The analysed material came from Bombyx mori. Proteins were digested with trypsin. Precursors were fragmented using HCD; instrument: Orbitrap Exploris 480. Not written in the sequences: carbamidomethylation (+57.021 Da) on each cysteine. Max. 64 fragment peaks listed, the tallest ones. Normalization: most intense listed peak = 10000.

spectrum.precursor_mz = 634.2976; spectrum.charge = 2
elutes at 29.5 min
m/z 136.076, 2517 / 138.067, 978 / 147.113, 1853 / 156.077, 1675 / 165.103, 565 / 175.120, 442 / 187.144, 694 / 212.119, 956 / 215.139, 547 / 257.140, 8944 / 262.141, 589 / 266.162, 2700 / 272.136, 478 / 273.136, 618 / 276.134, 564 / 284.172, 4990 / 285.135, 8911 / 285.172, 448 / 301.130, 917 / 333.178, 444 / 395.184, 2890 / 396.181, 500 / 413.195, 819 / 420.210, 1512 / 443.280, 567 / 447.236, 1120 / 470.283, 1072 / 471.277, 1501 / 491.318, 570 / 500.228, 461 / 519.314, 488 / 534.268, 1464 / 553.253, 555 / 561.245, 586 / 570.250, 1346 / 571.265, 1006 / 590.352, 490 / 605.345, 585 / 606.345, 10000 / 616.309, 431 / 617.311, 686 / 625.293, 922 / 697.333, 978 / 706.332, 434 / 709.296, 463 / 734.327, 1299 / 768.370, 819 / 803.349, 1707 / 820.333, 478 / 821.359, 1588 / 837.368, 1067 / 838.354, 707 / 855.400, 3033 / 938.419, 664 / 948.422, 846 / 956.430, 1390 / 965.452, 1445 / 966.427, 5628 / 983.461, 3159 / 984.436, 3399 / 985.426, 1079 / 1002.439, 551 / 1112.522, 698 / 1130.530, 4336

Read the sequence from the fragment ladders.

From precursor m/z 634.2976 and charge 2+, the neutral mass comes to 1266.581 Da.

y ions: C-terminus first, starting mass water plus a proton (19.018):
y1 147.113: +128.095 = K
y2 284.172: +137.059 = H
y3 447.236: +163.064 = Y
y4 534.268: +87.032 = S
y5 697.333: +163.065 = Y
y6 768.370: +71.037 = A
y7 855.400: +87.030 = S
y8 983.461: +128.061 = Q
y9 1130.530: +147.069 = F
Step from the last y ion to MH+: 137.06 = H

Reading from the N-terminal end, the b series starts at a proton (1.007):
b2 285.135: +284.128 = a gap, perhaps F + H
b3 413.195: +128.060 = Q
b4 500.228: +87.033 = S
b5 571.265: +71.037 = A
b6 734.327: +163.062 = Y
b7 821.359: +87.032 = S
From the end of the b ladder to the whole peptide (MH+, less water): 428.22 = a gap, left open

The matching peptide is HFQSAYSYHK; 1266.578 Da is its calculated mass.

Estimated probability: 99%
Annotation:
| m/z | ion |
|---|---|
| 136.076 | imm. Y |
| 147.113 | y1+ |
| 257.140 | a2+ |
| 266.162 | y2-H2O+ |
| 273.136 | internal YH-CO |
| 276.134 | internal FQ |
| 284.172 | y2+ |
| 285.135 | b2+ |
| 301.130 | internal YH |
| 395.184 | b3-H2O+ |
| 413.195 | b3+ |
| 447.236 | y3+ |
| 500.228 | b4+ |
| 534.268 | y4+ |
| 553.253 | b5-H2O+ |
| 561.245 | b9++ |
| 571.265 | b5+ |
| 625.293 | precursor-H2O++ |
| 697.333 | y5+ |
| 706.332 | a6+ |
| 734.327 | b6+ |
| 768.370 | y6+ |
| 803.349 | b7-H2O+ |
| 821.359 | b7+ |
| 855.400 | y7+ |
| 965.452 | y8-H2O+ |
| 983.461 | y8+ |
| 1112.522 | y9-H2O+ |
| 1130.530 | y9+ |